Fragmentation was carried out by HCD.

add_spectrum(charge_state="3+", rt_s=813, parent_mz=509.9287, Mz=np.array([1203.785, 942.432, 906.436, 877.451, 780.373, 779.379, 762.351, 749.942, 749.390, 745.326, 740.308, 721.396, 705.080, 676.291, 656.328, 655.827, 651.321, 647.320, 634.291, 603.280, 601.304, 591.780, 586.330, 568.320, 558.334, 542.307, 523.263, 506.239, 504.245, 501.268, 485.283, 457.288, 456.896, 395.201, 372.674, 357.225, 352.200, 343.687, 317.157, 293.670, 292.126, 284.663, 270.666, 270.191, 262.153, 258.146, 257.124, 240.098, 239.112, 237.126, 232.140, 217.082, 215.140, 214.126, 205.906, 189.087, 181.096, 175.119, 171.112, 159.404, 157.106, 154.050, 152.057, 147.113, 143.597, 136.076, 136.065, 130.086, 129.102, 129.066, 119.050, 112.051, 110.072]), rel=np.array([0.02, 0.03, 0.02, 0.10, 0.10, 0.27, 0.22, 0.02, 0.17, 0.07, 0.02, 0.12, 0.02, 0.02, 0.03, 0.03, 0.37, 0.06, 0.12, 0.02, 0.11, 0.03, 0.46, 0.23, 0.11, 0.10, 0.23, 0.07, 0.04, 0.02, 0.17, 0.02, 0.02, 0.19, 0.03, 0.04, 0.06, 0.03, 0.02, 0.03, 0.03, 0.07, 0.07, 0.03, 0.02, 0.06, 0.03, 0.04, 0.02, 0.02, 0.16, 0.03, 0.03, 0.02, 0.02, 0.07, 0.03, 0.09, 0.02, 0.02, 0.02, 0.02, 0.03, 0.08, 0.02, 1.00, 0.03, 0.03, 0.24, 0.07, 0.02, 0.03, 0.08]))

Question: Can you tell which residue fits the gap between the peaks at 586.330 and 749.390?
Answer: A gap of 163.060 fits tyrosine (Y), residue mass 163.063.

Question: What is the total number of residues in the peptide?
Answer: It has 12 residues.

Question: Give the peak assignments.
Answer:
175.119 → y1
232.140 → y2
395.201 → y3
523.263 → y4
651.321 → y5
779.379 → y6
942.432 → y7
270.191 → b2
357.225 → b3
485.283 → b4
586.330 → b5
293.670 → b5^2
749.390 → b6
877.451 → b7
506.239 → y4-17
634.291 → y5-17
762.351 → y6-17
568.320 → b5-18
284.663 → b5-18^2
457.288 → a4
558.334 → a5
721.396 → a6
504.245 → precursor-17^3
257.124 → internal QQ
292.126 → internal YQ
136.076 → immonium Y

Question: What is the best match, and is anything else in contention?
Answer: RISQTYQQQYGR
Probability correct: 99%